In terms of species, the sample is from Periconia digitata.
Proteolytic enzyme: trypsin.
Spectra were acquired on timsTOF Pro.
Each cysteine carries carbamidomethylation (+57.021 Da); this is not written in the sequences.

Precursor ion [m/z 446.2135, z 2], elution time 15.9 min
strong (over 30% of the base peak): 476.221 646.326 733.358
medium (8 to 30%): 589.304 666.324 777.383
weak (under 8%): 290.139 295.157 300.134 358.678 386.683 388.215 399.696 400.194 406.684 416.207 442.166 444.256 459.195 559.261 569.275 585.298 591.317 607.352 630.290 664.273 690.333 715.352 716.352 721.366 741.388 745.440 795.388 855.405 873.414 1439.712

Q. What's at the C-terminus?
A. R = arginine.

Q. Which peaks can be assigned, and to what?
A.
y3 476.221
y4 589.304
y4++ 295.157
y5 646.326
y6 733.358
b5 416.207
y3-NH3 459.195
y6-H2O 715.352
a5 388.215

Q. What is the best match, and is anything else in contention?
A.
  GTSGLWDR, 0.99